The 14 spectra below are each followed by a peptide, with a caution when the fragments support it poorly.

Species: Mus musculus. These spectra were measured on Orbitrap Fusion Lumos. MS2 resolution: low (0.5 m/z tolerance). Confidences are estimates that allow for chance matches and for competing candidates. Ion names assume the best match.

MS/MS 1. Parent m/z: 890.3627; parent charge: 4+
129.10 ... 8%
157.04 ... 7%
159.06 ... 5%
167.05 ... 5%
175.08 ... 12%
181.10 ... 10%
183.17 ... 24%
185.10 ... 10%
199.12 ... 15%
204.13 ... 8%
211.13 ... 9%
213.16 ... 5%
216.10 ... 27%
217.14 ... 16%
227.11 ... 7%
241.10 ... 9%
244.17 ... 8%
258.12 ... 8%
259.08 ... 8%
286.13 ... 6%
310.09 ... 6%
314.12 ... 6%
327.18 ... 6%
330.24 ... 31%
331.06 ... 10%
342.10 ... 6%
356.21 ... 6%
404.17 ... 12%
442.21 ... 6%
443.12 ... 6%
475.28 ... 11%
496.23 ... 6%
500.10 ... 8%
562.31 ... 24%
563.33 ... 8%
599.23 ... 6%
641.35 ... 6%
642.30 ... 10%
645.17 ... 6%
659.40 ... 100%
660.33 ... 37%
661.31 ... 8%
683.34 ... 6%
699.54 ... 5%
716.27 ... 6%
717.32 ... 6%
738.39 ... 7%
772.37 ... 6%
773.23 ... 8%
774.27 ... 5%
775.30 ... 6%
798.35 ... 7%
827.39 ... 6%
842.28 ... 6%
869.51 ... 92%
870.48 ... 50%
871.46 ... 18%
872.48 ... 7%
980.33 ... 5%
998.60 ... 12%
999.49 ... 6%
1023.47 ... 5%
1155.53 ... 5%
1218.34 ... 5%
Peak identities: -
Peptide candidates: no reliable match

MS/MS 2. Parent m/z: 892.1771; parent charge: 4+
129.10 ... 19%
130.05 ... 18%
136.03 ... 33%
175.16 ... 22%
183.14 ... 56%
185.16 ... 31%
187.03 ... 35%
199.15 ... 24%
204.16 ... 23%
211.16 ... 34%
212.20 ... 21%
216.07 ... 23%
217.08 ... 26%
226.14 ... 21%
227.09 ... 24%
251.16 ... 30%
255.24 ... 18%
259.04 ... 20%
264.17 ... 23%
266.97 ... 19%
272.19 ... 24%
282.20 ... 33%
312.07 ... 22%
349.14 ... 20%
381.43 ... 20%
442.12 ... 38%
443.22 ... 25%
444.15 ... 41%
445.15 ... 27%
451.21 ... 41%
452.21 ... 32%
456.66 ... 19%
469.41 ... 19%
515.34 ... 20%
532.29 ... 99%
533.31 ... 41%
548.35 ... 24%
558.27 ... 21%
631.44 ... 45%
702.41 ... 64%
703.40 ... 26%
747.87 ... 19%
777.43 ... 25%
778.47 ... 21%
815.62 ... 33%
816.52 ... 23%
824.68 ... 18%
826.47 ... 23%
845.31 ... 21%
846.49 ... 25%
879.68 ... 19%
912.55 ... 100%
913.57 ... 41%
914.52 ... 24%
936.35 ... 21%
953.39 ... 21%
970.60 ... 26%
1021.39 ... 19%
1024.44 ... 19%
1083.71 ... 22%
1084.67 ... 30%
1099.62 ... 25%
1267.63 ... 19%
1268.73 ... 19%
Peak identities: -
Peptide candidates: unassigned

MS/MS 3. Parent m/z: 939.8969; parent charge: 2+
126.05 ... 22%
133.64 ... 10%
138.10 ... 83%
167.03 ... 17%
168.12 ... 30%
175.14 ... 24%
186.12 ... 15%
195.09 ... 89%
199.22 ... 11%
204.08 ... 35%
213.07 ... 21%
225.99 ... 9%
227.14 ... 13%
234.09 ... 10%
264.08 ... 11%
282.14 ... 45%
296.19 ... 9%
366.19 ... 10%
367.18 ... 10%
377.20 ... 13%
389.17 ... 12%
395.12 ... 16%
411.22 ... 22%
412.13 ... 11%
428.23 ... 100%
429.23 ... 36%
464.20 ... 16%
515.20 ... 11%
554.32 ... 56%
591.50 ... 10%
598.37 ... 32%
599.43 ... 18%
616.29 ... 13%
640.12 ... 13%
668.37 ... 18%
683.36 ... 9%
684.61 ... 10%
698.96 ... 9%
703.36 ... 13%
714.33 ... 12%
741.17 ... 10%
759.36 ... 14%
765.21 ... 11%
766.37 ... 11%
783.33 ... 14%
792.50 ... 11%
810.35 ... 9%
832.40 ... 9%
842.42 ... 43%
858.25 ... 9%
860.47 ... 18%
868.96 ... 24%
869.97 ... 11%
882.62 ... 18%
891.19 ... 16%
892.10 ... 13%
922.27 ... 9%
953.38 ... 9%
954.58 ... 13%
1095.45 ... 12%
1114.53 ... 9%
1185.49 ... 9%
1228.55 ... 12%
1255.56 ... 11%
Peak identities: y4 (428.23); b2 (195.09); b3 (282.14); y4 M+1 (429.23); y6-H2O (598.37); y1 (175.14); y4-NH3 (411.22); b7 (668.37); a2 (167.03); b5-H2O (464.20); b4 (395.12); parent-H3PO4++ (891.19); b8 (783.33); b4-H2O (377.20); y6 (616.29); y7-NH3 (714.33); y12-H3PO4 (1228.55); y5 (515.20); b3-H2O (264.08); a4 (367.18); b10-H3PO4 (953.38)
Peptide candidates: {"HGSLSADDST(ph)PDTSPGVR": "low, 60%", "HGSLSADDS(ph)TPDTSPGVR": "very low, 25%", "HGSLSADDSTPDTS(ph)PGVR": "very low, 10%", "HGSLSADDSTPDT(ph)SPGVR": "very low, 5%"}
Taxon: Mus musculus

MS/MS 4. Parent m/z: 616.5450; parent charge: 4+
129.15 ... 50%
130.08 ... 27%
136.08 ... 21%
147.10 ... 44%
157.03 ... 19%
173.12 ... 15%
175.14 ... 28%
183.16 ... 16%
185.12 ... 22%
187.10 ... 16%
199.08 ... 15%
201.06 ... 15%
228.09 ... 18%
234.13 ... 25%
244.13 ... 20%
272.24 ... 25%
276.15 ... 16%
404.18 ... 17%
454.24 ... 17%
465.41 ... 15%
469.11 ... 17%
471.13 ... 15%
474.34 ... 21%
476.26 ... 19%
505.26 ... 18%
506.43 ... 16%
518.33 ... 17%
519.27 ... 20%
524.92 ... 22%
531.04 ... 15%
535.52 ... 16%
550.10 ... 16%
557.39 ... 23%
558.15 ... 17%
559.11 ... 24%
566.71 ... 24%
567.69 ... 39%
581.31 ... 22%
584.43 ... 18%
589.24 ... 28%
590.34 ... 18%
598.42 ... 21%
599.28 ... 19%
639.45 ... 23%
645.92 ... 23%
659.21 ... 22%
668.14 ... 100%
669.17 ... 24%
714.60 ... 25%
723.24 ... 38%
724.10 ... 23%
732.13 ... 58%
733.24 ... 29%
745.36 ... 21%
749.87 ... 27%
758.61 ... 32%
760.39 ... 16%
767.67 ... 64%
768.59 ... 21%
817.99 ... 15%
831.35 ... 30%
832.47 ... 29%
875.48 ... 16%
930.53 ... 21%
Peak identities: y12++ (668.14); y14++ (767.67); y13++ (732.13); b8 (831.35); y1 (175.14); y2 (272.24); y5 (557.39); y11++ (639.45); b2 (185.12); b9 or y8-NH3 (930.53); b6-H3PO4 (505.26)
Peptide candidates: {"SPGPPS(ph)PMVAQGTQTPHRPSTPR": "high, 85%", "S(ph)PGPPSPMVAQGTQTPHRPSTPR": "very low, 15%"}
Mass error: -0.7 ppm
Taxon: Mus musculus

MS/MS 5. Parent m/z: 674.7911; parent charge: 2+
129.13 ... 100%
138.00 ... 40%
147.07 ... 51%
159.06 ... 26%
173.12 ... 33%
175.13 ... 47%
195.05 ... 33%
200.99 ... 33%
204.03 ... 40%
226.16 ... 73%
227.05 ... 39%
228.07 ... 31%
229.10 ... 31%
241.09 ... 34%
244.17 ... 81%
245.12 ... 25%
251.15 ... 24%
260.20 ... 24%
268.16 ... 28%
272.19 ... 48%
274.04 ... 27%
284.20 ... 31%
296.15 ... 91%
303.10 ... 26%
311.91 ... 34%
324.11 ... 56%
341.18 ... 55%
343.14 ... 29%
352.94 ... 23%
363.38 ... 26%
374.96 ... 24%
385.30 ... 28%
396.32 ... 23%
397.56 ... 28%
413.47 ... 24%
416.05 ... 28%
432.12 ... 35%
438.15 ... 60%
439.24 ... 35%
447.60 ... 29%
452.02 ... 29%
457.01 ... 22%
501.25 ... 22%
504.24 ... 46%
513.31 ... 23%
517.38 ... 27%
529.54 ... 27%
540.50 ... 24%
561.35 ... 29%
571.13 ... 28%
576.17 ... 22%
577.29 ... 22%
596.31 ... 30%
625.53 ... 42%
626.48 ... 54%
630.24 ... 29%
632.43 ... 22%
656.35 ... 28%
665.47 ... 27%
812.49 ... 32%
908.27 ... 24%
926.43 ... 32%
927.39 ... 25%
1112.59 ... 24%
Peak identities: -
Peptide candidates: no peptide assigned

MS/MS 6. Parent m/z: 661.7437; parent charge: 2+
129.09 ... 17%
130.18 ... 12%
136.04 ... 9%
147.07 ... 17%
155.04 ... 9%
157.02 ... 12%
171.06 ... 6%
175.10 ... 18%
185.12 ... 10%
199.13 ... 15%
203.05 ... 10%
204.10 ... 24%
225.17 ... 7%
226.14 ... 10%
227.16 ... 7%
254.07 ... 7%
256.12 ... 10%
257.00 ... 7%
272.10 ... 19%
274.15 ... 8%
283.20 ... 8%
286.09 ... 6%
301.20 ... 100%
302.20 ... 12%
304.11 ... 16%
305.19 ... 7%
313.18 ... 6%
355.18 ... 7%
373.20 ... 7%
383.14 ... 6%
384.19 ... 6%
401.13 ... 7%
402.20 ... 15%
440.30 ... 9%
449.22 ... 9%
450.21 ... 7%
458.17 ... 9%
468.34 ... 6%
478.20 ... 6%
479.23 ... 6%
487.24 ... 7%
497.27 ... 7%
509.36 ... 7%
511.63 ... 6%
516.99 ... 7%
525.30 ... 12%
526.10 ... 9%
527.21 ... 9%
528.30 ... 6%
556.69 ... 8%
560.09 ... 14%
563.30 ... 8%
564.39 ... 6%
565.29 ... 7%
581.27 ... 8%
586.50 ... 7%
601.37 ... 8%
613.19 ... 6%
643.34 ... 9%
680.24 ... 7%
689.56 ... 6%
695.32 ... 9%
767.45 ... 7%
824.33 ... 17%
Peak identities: y3 (301.20); y2 (204.10); b3-H3PO4 (272.10); a2 (175.10); y8 (824.33); y1-H2O (129.09); y1 (147.07); y4 (402.20); b2 (203.05); b2-H2O (185.12); b5-H3PO4 (458.17); Imm-Y (136.04); y3-H2O (283.20); y7 (767.45); b4-H3PO4 (401.13); y5 (565.29); y6 (680.24)
Peptide candidates: {"SDS(ph)EGSDYTPGK": "high, 85%", "S(ph)DSEGSDYTPGK": "very low, 10%"}
Mass error: +1.3 ppm
Taxon: Mus musculus

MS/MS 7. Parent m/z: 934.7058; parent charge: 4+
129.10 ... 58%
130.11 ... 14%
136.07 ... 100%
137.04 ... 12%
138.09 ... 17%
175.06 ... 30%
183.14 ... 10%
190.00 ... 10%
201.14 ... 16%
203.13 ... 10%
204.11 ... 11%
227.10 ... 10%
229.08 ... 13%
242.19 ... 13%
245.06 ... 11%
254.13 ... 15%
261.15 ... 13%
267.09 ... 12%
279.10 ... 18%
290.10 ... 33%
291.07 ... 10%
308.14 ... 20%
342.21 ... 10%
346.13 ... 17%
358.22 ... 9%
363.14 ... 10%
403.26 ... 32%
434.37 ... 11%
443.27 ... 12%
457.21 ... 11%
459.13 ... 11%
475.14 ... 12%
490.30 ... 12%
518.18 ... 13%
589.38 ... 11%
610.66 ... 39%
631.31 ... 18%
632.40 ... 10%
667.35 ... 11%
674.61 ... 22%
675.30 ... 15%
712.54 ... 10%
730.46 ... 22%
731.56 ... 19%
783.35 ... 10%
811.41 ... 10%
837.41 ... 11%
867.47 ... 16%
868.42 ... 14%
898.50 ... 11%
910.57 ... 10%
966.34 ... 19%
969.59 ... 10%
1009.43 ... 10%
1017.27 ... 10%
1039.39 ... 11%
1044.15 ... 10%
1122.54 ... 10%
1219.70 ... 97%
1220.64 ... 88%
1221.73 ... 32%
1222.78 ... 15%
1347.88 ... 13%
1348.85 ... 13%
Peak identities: -
Peptide candidates: unknown

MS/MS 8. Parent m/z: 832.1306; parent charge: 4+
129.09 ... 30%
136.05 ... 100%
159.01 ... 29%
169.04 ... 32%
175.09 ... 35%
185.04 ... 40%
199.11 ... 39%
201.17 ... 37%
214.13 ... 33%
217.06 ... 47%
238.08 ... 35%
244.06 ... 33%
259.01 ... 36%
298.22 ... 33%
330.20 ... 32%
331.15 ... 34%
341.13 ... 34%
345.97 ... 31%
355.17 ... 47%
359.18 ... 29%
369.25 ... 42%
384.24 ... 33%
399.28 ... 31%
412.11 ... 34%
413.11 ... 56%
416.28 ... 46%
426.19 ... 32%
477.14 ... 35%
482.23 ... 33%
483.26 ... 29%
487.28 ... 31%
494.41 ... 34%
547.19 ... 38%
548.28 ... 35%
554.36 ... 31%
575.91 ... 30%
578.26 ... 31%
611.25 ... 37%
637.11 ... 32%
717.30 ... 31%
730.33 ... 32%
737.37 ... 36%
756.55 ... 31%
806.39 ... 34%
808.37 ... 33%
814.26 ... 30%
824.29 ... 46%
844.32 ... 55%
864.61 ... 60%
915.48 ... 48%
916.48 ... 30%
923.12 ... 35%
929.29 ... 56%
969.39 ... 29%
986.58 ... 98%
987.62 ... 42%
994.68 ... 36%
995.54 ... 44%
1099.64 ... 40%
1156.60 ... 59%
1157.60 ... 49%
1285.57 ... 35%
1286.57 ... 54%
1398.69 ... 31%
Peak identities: y9 (986.58); y16++ (864.61); y11 (1156.60); y17++ (929.29); y7 (844.32); y11 M+1 (1157.60); y8 (915.48); b4 (416.28); b9 (995.54); y9 M+1 (987.62); y10 (1099.64); y18++ (994.68); y12 (1285.57); y3 (331.15); y6 (730.33); y13 (1398.69); y4 (487.28); y8 M+1 (916.48); y15++ (814.26); y1-H2O (129.09); b2 (159.01); y9-NH3 (969.39)
Peptide candidates: {"ASQEPFS(ph)PAEDVMETDLLEGLAANQDRPSK": "very high, 98%"}
Mass error: +2.3 ppm
Taxon: Mus musculus

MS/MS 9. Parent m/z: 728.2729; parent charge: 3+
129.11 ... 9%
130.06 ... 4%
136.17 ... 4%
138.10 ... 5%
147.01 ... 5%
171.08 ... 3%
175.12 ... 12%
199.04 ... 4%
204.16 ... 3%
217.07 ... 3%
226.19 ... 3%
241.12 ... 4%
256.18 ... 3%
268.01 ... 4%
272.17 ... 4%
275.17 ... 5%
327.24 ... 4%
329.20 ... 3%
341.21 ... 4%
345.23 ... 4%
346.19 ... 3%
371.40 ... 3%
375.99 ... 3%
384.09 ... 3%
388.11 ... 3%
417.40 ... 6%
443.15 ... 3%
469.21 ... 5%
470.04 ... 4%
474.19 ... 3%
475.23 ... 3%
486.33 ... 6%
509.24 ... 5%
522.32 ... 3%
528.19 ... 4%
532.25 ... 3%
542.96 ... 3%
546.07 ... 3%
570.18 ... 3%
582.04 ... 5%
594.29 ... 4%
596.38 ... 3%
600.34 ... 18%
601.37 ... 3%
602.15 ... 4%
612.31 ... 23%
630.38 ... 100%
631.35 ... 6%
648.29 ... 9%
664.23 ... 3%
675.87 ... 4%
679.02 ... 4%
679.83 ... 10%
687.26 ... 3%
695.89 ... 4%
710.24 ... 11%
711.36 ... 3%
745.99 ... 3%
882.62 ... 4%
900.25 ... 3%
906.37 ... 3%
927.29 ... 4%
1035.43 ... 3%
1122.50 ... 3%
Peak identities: -
Peptide candidates: not identified

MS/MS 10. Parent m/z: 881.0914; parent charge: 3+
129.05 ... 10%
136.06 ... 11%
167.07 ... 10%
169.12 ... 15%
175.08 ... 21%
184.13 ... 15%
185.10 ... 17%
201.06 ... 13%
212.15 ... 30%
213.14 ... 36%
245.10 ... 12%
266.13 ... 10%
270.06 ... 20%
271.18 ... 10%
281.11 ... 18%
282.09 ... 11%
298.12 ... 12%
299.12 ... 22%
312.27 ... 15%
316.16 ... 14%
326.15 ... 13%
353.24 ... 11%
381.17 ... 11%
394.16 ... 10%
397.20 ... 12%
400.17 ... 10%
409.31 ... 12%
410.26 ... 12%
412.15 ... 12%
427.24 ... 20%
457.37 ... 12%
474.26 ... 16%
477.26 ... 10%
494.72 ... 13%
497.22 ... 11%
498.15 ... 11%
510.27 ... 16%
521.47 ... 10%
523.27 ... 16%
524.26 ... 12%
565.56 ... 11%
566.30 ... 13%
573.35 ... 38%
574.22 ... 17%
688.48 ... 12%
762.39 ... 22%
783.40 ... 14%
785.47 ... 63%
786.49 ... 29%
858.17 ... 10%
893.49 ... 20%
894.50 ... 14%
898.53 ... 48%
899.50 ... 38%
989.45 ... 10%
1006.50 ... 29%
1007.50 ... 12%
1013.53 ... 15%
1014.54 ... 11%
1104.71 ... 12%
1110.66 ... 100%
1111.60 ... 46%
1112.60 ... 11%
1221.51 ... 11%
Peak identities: y9 (1110.66); y6 (785.47); y7 (898.53); y9 M+1 (1111.60); y4 (573.35); b3 (212.15); y6 M+1 (786.49); b11-H3PO4 (1006.50); b9-H3PO4 (762.39); y1 (175.08); b10-H3PO4 (893.49); y4 M+1 (574.22); y3 (474.26); y8 (1013.53); a3 (184.13); b10-H3PO4 M+1 (894.50); b7-H3PO4 (566.30); b11-H3PO4 M+1 (1007.50); y5 (688.48); b6 (497.22); y8 M+1 (1014.54)
Peptide candidates: {"GGPGDIS(ph)PVMLPNSQPDLPDVWLR as its M+1 isotope": "high, 90%", "GGPGDISPVMLPNS(ph)QPDLPDVWLR as its M+1 isotope": "very low, 10%"}
Taxon: Mus musculus

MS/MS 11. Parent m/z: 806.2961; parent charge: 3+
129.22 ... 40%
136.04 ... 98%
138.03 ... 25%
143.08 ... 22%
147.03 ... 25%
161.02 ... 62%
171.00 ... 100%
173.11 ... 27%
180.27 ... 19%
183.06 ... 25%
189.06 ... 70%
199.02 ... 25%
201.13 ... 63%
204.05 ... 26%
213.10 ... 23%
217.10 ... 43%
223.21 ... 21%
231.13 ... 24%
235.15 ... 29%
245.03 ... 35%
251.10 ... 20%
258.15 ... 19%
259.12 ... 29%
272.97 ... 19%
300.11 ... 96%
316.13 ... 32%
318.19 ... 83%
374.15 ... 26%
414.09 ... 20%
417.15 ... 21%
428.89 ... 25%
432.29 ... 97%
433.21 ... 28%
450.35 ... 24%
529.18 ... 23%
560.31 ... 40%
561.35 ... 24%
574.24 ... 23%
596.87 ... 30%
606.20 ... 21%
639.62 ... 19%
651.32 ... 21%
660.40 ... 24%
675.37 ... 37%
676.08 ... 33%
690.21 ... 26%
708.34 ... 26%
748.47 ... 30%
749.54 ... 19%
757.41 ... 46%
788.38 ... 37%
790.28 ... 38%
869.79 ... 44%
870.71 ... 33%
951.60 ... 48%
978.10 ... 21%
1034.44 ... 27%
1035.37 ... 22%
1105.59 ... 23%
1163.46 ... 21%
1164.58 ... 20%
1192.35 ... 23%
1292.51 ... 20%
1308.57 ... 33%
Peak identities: -
Peptide candidates: no reliable match

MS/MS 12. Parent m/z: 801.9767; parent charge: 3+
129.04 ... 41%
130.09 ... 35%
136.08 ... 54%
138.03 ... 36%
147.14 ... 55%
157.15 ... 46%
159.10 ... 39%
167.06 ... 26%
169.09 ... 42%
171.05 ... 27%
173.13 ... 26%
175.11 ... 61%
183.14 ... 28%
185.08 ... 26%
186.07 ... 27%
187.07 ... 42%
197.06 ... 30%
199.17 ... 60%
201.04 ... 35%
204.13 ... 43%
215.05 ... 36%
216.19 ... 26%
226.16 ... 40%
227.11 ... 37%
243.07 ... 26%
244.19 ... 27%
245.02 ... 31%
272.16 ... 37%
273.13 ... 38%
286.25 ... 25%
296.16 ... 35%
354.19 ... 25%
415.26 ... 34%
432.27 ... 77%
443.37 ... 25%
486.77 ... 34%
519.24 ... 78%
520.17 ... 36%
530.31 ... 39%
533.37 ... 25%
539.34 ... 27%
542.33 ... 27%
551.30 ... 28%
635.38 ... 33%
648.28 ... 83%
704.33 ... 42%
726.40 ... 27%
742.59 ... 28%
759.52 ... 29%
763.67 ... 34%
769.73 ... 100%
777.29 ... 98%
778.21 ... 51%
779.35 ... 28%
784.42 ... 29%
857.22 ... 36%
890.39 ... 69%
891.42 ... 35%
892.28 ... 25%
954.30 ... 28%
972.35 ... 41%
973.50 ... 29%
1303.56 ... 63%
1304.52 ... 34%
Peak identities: parent-H3PO4+++ (769.73); y7 (777.29); y6 (648.28); y5 (519.24); y4 (432.27); y8 (890.39); y1 (175.11); y7 M+1 (778.21); y1-H2O (157.15); b8-H3PO4 (972.35); b4 (530.31); y5 M+1 (520.17); y8 M+1 (891.42); b3 (415.26); b8-H3PO4++ (486.77); b8-H3PO4 M+1 (973.50); b2 (286.25)
Peptide candidates: {"EREDES(ph)EDESDILEESPCGR": "high, 95%", "EREDESEDES(ph)DILEESPCGR": "very low, 5%"}
Mass error: +1.1 ppm
Taxon: Mus musculus

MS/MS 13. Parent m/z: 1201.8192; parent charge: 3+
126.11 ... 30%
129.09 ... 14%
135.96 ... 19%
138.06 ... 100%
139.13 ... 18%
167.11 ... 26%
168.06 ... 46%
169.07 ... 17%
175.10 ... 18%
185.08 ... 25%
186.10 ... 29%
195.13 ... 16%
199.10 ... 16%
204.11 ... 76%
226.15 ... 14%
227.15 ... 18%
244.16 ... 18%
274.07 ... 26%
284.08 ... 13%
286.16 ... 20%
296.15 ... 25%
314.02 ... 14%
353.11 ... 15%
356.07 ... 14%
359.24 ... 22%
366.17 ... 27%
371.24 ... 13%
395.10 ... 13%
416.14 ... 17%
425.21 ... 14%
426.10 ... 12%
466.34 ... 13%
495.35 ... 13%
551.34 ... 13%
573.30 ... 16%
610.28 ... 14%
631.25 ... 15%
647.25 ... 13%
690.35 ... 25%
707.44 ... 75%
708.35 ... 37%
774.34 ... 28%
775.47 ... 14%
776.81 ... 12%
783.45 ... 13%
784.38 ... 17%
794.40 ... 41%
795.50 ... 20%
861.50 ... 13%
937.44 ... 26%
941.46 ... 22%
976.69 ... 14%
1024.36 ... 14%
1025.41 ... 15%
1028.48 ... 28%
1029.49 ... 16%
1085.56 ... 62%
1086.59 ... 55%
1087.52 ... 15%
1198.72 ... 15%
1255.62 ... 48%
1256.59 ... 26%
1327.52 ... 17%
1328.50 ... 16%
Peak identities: y6 (707.44); y10 (1085.56); y12 (1255.62); y7 (794.40); y6 M+1 (708.35); y9 (1028.48); b6 (774.34); y12 M+1 (1256.59); b7 (937.44); y6-NH3 (690.35); y8 (941.46); b3 (359.24); y7 M+1 (795.50); y2-NH3 (286.16); b2 (244.16); b2-NH3 (227.15); y1 (175.10); b11 (1327.52); b11 M+1 (1328.50); y9 M+1 (1029.49); a5 (631.25); y11 (1198.72); b2-H2O (226.15); y5 (610.28); b6 M+1 (775.47); b8 (1024.36); b15-H3PO4++ (861.50); y3 (466.34)
Peptide candidates: {"NEDYHDYSSTDVS(ph)PEESPSEGLGSFSPGSYQR": "low, 60%", "NEDYHDYSSTDVSPEES(ph)PSEGLGSFSPGSYQR": "very low, 30%"}
Taxon: Mus musculus

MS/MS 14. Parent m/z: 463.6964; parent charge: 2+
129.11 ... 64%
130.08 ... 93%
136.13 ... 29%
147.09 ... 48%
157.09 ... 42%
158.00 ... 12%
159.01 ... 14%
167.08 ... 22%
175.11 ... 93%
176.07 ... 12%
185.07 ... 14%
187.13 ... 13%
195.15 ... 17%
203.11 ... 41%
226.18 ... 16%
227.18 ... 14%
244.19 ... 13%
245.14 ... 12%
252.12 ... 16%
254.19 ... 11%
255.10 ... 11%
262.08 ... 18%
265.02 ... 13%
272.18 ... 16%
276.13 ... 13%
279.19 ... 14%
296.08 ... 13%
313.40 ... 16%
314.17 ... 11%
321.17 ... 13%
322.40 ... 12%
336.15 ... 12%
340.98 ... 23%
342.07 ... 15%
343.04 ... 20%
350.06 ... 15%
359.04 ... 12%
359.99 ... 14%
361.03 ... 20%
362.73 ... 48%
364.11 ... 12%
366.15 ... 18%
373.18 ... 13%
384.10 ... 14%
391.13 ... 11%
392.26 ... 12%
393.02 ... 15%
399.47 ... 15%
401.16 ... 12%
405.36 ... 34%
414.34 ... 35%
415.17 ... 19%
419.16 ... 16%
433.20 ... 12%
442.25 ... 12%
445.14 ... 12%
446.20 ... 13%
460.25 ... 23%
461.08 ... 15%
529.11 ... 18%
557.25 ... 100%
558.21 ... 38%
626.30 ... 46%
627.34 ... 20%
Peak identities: a2 (175.11); y1-H2O (129.11); y6++ (362.73); y1 (147.09); y6-H3PO4 (626.30); b2 (203.11); parent-H3PO4++ (414.34); y4 (460.25); y2 (262.08); a3 (272.18); b2-H2O (185.07); y4-H2O (442.25)
Peptide candidates: {"TTPS(ph)PTDK": "high, 90%"}
Mass error: -1.2 ppm
Taxon: Mus musculus